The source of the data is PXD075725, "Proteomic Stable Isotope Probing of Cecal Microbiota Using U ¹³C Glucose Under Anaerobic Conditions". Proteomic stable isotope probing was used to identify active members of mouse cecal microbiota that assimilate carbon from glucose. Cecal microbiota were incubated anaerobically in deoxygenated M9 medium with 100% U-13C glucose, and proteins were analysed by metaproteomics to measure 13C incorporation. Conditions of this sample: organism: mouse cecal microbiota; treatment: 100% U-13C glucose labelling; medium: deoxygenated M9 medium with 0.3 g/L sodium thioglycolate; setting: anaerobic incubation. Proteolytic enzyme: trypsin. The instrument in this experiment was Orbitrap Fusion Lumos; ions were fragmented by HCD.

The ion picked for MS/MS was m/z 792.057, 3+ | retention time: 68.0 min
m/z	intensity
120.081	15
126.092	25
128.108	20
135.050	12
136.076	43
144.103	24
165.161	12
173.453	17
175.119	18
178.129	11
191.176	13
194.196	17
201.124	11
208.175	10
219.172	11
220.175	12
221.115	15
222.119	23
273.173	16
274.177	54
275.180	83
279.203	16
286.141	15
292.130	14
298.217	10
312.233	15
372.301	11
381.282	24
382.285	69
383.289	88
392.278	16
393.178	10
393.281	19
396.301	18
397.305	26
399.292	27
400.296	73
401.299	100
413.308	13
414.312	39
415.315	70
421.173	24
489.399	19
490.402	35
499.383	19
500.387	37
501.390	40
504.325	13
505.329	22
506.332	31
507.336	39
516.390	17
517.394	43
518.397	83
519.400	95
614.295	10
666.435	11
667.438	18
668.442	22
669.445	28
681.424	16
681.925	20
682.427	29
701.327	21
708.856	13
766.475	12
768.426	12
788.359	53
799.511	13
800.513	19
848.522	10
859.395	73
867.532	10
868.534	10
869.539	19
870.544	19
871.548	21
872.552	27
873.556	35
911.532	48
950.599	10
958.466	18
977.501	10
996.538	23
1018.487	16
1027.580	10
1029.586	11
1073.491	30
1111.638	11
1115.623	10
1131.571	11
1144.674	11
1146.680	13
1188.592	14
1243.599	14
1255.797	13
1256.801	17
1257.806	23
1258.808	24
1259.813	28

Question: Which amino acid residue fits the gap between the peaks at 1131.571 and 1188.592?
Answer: The residue matching the gap of 57.021 is glycine (G), residue mass 57.021.

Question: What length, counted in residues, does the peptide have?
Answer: Residue count: 22.

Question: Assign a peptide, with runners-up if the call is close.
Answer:
#1 AGYEPGKDVTIGLDVASSEFYR (confident)

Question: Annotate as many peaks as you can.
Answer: 175.12 -> y1; 614.30 -> y4; 701.33 -> y5; 788.36 -> y6; 859.40 -> y7; 958.47 -> y8; 1073.49 -> y9; 1243.60 -> y11; 977.50 -> y18(2+); 292.13 -> b3; 421.17 -> b4; 1018.49 -> b10; 1131.57 -> b11; 1188.59 -> b12; 708.86 -> b14(2+); 393.18 -> a4; 120.08 -> Imm-F; 136.08 -> Imm-Y

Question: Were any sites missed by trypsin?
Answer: 1 altogether: after K7.

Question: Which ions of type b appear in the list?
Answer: b3, b4, b10, b11, b12 and b14.

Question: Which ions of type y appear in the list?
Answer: y1, y4, y5, y6, y7, y8, y9, y11 and y18.

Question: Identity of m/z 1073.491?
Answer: Peak m/z 1073.491 -> y9: the last 9 residues (DVASSEFYR), charge 1+.